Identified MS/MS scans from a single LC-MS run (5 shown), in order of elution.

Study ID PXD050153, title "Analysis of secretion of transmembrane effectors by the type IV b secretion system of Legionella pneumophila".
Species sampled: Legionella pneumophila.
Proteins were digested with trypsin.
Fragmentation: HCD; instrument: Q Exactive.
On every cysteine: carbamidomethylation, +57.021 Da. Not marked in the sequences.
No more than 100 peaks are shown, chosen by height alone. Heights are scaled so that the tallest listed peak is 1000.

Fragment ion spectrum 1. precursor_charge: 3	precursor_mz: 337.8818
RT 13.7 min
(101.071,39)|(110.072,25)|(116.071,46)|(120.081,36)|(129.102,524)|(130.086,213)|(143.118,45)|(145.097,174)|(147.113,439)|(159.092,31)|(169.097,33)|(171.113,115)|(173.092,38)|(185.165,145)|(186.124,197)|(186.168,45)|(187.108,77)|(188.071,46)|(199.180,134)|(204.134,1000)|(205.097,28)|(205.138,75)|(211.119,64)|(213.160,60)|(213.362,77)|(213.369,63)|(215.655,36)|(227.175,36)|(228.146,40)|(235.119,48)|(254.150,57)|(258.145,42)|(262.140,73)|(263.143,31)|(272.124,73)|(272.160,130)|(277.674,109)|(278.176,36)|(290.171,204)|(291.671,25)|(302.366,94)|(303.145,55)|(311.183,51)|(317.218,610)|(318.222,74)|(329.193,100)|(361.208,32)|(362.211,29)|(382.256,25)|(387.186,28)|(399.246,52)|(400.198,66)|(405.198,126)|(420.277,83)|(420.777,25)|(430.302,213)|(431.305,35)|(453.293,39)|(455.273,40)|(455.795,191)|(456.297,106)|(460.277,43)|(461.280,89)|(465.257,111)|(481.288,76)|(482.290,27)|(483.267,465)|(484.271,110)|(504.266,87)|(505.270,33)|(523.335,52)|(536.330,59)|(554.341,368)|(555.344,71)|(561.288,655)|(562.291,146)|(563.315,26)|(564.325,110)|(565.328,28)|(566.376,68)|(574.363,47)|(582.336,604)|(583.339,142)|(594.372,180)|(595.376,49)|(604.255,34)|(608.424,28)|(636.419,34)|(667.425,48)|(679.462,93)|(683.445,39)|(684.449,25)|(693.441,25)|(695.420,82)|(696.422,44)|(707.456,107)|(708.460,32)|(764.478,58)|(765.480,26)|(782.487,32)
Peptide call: TARPGVIIGK, 99%
Formula: C45H82N14O12 | Source protein: Small ribosomal subunit protein uS3 (rpsC, Q5ZYN7) | Precursor neutral mass: 1010.624 Da | Residues the ladder does not order: P4-G5
Peaks accounted for: y(1) 147.113, y(2) 204.134, y(3) 317.218, y(4) 430.302, y(4)++ 215.655, y(7) 683.445, y(8)++ 420.277, y(9)++ 455.795, b(2) 173.092, b(3) 329.193, b(5) 483.267, b(6) 582.336, b(6)++ 291.671, b(7) 695.420, y(1)-H2O 129.102, y(1)-NH3 130.086, y(2)-H2O 186.124, y(2)-NH3 187.108, b(3)-H2O 311.183, b(5)-H2O 465.257, b(6)-H2O 564.325, a(2) 145.097, a(5) 455.273, a(6) 554.341, a(7) 667.425, int. IG-CO 143.118, int. IG 171.113, int. VI-CO 185.165, int. II-CO 199.180, int. VI 213.160, int. II 227.175, int. AR 228.146, int. PGV 254.150, int. VI-CO 13C 186.168, y(2) 13C 205.138, y(3) 13C 318.222, y(8)++ 13C 420.777, y(4) 13C 431.305, y(9)++ 13C 456.297, b(5) 13C 484.271, a(6) 13C 555.344, b(6)-H2O 13C 565.328, b(6) 13C 583.339, y(7) 13C 684.449, b(7) 13C 696.422

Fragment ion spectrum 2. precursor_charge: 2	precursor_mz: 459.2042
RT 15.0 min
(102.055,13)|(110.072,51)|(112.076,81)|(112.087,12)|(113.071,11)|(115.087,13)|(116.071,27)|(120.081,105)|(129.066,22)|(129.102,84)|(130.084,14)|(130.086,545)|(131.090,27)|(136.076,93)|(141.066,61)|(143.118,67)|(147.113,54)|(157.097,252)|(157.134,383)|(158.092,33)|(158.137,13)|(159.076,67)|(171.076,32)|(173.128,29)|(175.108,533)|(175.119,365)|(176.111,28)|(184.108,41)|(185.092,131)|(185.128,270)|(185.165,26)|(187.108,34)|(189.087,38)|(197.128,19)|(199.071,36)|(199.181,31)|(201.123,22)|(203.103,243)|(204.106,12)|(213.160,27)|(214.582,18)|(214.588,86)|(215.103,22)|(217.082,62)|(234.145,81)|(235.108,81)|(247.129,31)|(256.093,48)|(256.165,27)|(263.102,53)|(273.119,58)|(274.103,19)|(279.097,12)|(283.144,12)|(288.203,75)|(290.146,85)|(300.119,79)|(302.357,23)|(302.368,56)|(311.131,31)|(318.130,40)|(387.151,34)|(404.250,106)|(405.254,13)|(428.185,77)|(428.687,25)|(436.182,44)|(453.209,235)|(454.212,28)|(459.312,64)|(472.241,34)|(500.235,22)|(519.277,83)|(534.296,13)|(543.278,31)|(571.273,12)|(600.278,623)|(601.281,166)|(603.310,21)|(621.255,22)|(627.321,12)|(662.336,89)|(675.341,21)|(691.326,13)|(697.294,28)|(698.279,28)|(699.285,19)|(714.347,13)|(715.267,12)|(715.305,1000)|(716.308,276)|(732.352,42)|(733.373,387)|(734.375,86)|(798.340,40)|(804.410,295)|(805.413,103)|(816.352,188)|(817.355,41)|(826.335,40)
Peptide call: TTDFYDR, 99%
Formula: C40H56N10O15 | Precursor neutral mass: 916.394 Da | Residues the ladder does not order: none
Peaks accounted for: y(1) 175.119, y(2) 290.146, y(3) 453.209, y(4) 600.278, y(5) 715.305, y(6) 816.352, b(2) 203.103, b(3) 318.130, y(1)-NH3 158.092, y(2)-NH3 273.119, y(3)-NH3 436.182, y(5)-H2O 697.294, y(5)-NH3 698.279, y(6)-H2O 798.340, b(2)-H2O 185.092, b(3)-H2O 300.119, a(2) 175.108, int. TD-CO 189.087, int. TD-H2O 199.071, int. TD 217.082, int. DF-CO 235.108, int. DF 263.102, int. YD 279.097, immonium R-NH3 112.087, immonium F 120.081, immonium Y 136.076, a(2) 13C 176.111, b(2) 13C 204.106, y(3) 13C 454.212, y(4) 13C 601.281, y(5)-NH3 13C 699.285, y(5) 13C 716.308, y(6) 13C 817.355

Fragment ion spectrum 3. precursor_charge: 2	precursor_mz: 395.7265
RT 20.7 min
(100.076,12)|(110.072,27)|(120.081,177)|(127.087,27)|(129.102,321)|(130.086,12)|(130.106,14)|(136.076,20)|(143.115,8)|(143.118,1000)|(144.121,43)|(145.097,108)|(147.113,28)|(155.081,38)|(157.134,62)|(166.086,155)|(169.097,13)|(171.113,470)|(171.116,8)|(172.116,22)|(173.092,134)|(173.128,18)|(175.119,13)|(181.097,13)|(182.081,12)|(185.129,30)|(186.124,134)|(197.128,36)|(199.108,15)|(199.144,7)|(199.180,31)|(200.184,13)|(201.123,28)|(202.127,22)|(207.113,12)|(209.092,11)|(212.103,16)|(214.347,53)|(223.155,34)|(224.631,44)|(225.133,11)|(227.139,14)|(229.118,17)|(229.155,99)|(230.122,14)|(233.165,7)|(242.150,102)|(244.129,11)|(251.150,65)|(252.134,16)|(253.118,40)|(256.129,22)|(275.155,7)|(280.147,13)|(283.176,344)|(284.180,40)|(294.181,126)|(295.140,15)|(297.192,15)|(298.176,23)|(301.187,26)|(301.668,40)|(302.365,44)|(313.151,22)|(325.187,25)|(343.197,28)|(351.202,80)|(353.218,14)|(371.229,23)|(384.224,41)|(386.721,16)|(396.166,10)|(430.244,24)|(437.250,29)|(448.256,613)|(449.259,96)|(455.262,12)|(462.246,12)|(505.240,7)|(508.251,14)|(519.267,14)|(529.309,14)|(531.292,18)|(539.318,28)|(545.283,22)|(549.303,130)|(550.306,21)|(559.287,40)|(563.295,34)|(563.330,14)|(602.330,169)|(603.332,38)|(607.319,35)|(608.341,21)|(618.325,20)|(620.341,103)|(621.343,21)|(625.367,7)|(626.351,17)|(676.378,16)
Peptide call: GLATPGKF, 99%
Formula: C37H59N9O10 | Source protein: Dot/Icm T4SS effector MavL (mavL, A0AAN5PF29) | Precursor neutral mass: 789.438 Da | Residues the ladder does not order: G1-L2
Peaks accounted for: y(1) 166.086, y(2) 294.181, y(3) 351.202, y(4) 448.256, y(4)++ 224.631, y(5) 549.303, y(5)++ 275.155, y(6) 620.341, b(2) 171.113, b(3) 242.150, b(4) 343.197, b(7) 625.367, y(4)-H2O 430.244, y(5)-H2O 531.292, y(6)-H2O 602.330, y(6)-H2O++ 301.668, b(4)-H2O 325.187, b(7)-NH3 608.341, a(2) 143.118, p-H2O++ 386.721, int. PG-CO 127.087, int. AT-CO 145.097, int. PG 155.081, int. LA-CO 157.134, int. AT 173.092, int. TP-H2O 181.097, int. LA 185.129, int. GK 186.124, int. TP 199.108, int. TPG 256.129, int. PGK 283.176, int. TPGK 384.224, immonium F 120.081, a(2) 13C 144.121, b(2) 13C 172.116, y(4)++ 13C 225.133, int. PGK 13C 284.180, y(4) 13C 449.259, y(5) 13C 550.306, y(6)-H2O 13C 603.332, y(6) 13C 621.343

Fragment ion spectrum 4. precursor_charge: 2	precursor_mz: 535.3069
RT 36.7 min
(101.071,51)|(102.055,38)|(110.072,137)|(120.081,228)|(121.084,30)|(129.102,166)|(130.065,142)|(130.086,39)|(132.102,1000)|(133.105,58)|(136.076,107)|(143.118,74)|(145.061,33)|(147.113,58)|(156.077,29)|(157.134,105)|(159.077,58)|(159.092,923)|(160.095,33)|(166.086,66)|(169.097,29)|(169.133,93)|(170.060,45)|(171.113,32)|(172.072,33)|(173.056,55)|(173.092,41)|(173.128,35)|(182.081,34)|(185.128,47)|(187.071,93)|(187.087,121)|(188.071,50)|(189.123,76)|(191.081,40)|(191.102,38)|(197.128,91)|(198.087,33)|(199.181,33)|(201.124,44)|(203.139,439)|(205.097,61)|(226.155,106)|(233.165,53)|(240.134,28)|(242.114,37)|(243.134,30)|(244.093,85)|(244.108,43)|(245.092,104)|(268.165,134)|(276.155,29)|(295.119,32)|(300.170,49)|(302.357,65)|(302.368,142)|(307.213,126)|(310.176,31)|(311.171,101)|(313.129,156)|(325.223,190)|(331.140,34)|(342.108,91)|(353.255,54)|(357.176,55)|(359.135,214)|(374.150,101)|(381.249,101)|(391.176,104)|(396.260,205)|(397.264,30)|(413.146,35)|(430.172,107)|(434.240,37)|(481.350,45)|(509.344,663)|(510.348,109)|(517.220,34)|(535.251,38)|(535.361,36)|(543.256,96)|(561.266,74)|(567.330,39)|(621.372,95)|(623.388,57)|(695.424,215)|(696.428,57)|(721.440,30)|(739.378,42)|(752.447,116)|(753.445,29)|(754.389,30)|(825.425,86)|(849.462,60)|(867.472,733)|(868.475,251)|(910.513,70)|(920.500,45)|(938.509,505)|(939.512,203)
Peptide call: KPVAIWGDAL, 99%
Formula: C51H80N12O13 | Source protein: Cell division protein FtsQ (ftsQ, A0A2S6EV54) | Precursor neutral mass: 1068.599 Da | Residues the ladder does not order: K1-P2
Peaks accounted for: y(1) 132.102, y(2) 203.139, y(5) 561.266, b(2) 226.155, b(3) 325.223, b(4) 396.260, b(5) 509.344, b(6) 695.424, b(7) 752.447, b(8) 867.472, b(8)++ 434.240, b(9) 938.509, y(2)-H2O 185.128, y(4)-H2O 357.176, y(5)-H2O 543.256, b(3)-H2O 307.213, b(8)-H2O 849.462, b(9)-H2O 920.500, a(5) 481.350, a(9) 910.513, int. VA-CO 143.118, int. GD-CO 145.061, int. DA-CO 159.077, int. PV-CO 169.133, int. VA 171.113, int. GD 173.056, int. DA 187.071, int. PV 197.128, int. GDA 244.093, int. WG 244.108, int. PVA 268.165, int. IW 300.170, int. WGD 359.135, int. PVAI 381.249, int. WGDA 430.172, int. PVAIW 567.330, immonium W 159.092, y(1) 13C 133.105, immonium W 13C 160.095, b(4) 13C 397.264, b(5) 13C 510.348, b(6) 13C 696.428, b(7) 13C 753.445, b(8) 13C 868.475, b(9) 13C 939.512

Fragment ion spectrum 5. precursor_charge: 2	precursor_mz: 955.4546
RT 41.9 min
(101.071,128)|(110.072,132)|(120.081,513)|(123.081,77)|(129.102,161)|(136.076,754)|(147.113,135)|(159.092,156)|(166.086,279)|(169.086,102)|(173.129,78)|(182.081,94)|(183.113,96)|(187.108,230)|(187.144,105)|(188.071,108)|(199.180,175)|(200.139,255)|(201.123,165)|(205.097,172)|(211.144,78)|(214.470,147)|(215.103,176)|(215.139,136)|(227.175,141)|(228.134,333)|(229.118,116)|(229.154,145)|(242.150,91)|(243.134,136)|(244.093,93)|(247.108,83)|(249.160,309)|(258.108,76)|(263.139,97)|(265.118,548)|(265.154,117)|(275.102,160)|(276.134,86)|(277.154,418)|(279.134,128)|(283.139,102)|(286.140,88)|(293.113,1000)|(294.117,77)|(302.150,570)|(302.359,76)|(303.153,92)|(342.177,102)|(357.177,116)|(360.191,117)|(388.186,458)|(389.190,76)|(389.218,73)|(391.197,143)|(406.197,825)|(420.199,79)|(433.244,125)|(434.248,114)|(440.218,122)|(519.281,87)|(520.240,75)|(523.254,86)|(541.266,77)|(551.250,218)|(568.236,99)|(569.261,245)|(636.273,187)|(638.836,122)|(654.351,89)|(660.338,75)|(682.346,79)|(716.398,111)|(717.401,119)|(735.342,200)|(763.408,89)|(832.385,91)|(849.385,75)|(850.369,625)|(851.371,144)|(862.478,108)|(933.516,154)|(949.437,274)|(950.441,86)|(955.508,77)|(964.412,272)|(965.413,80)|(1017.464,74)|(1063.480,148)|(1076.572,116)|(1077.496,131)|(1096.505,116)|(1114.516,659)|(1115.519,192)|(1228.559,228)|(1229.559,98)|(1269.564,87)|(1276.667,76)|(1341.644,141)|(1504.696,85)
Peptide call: EYLYLNPGQHTDVDVF, 99%
Formula: C88H124N20O28 | Precursor neutral mass: 1908.895 Da | Residues the ladder does not order: E1-Y2, G8-Q9, H10-D14
Peaks accounted for: y(1) 166.086, y(2) 265.154, y(7) 832.385, y(9) 1017.464, y(10) 1114.516, y(11) 1228.559, y(12) 1341.644, y(13) 1504.696, b(2) 293.113, b(3) 406.197, b(4) 569.261, b(5) 682.346, y(10)-H2O 1096.505, b(2)-H2O 275.102, b(3)-H2O 388.186, b(4)-H2O 551.250, a(2) 265.118, a(4) 541.266, a(5) 654.351, int. PGQ 283.139, int. YLN 391.197, int. PGQH 420.199, int. YLY 440.218, int. PGQHTD 636.273, immonium Q 101.071, immonium H 110.072, immonium F 120.081, immonium Y 136.076, b(2) 13C 294.117, b(3)-H2O 13C 389.190, y(10) 13C 1115.519, y(11) 13C 1229.559